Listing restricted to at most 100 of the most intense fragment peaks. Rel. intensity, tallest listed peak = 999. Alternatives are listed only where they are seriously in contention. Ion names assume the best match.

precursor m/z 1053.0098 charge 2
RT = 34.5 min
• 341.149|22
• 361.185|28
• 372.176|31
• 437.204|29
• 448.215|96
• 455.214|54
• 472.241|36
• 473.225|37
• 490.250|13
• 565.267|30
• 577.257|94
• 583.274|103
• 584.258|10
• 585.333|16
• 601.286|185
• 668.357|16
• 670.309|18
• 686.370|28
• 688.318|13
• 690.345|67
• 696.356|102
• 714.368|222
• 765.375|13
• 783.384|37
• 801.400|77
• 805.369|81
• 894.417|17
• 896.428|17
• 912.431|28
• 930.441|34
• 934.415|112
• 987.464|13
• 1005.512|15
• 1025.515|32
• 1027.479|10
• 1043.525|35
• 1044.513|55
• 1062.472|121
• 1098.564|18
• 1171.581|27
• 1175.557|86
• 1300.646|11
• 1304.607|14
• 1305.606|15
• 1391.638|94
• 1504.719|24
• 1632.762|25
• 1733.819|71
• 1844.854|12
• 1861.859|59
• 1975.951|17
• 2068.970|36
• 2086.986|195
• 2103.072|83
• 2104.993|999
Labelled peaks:
2104.99  p+
714.37  b6+
601.29  b5+
1062.47  y8+
934.42  y7+
583.27  b5-H2O+
696.36  b6-H2O+
448.22  y3+
1391.64  y11+
577.26  y4+
1175.56  y9+
805.37  y6+
801.40  b7+
1733.82  y14+
690.35  y5+
455.21  b4-H2O+
783.38  b7-H2O+
473.23  b4+
472.24  LETQ internal
1043.53  b9+
930.44  b8+
1025.52  b9-H2O+
372.18  b3+
686.37  a6+
912.43  b8-H2O+
361.19  y2+
1171.58  b10+
1632.76  y13+
1504.72  y12+
1975.95  y16+
1305.61  y10+ isotope
1304.61  y10+
1844.85  y15-H2O+
584.26  b5-NH3+
Possible sequences: {"ELETQISELQEDLESE[Carbamidomethyl]R": "likely"}

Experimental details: Organism of origin: Mus musculus. Conditions of this sample: material: bone marrow myeloma cells; treatment: immunoprecipitation with anti-YBX1 antibody; extract: YBX1 immunoprecipitate, in-gel trypsin digest. Peptides were produced with trypsin as the protease. Tandem mass spectra were obtained on Q Exactive HF by means of CID fragmentation.